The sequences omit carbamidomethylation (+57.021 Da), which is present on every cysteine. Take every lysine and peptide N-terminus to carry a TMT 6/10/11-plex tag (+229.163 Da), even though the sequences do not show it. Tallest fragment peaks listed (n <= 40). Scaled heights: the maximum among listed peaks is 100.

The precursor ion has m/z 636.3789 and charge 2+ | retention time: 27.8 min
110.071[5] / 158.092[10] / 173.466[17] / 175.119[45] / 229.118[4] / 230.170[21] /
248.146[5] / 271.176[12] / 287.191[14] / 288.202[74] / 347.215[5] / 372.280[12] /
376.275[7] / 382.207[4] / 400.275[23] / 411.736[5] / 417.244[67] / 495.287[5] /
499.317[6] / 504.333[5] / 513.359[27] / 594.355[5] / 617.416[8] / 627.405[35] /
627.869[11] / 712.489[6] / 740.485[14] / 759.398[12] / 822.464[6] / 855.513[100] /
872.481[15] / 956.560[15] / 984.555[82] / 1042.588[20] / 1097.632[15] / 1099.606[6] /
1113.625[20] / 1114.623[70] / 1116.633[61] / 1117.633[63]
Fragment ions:
| m/z | ion |
|---|---|
| 175.119 | y1 |
| 288.202 | y2 |
| 417.244 | y3 |
| 759.398 | y6 |
| 872.481 | y7 |
| 287.191 | b1 |
| 400.275 | b2 |
| 513.359 | b3 |
| 627.405 | b4 |
| 740.485 | b5 |
| 855.513 | b6 |
| 984.555 | b7 |
| 1097.632 | b8 |
| 158.092 | y1-NH3 |
| 271.176 | y2-NH3 |
| 372.280 | a2 |
| 712.489 | a5 |
| 956.560 | a7 |
| 627.869 | precursor-NH3++ |
| 229.118 | LD internal |
| 230.170 | tag ion |
Best candidate: GLINLDELR, 99%
PTMs: only the fixed ones | Calculated mass: 1270.7448 Da | Precursor error: -1.2 ppm | Source protein: cysteine desulfurase (CTHT_0051230, G0SDB9) | Measured neutral mass: 1270.743 Da

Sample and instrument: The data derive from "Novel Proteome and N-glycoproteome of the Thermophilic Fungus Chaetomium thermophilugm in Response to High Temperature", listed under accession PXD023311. The sample comes from Thermochaetoides thermophila. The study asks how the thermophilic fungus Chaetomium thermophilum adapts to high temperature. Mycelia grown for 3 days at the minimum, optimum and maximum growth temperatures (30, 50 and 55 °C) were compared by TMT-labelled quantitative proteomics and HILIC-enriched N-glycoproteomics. Sample details: strain: CGMCC 3.17990; material: mycelium; medium: CCM medium; time: 3 days growth; temperature: 30, 50 and 55 °C mixed in one TMT set; fraction: 4. Protease used: trypsin. Data were collected with HCD fragmentation on Q Exactive Plus.